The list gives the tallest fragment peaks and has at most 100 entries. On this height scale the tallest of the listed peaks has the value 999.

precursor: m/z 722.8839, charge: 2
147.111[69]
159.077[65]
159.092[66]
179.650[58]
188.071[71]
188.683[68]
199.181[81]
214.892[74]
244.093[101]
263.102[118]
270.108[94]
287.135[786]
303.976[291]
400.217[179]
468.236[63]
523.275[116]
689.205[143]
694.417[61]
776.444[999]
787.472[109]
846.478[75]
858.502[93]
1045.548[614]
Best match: TGQLPGDPPLFFR (90%)
Elemental formula: C68H101N17O18 | Theoretical neutral mass: 1443.7510 Da | Error: +1.5 ppm | Intensity explained: 65% | Bond coverage: 4 of 12 | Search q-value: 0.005 | Protein: Protein ABHD14A (abhd14a, Q1LV46) | Observed mass: 1443.753 Da | Residues the ladder does not order: T1-G2, P5-D7, P8-R13
Assigned peaks:
  776.444 y6
  1045.548 y9
  523.275 y9 2+
  159.077 b2
  287.135 b3
  400.217 b4
  270.108 b3-NH3

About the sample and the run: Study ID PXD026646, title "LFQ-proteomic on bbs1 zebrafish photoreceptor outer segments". Sample: Danio rerio. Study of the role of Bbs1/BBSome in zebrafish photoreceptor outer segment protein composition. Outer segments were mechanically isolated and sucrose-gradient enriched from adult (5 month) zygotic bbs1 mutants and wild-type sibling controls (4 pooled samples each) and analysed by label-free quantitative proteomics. Sample conditions: material: photoreceptor outer segments (retina); genotype: bbs1 knockout; time: adult, 5 months; extract: sucrose gradient enriched outer segments. The digest was prepared with trypsin. Acquisition details: instrument Q Exactive HF, fragmentation HCD.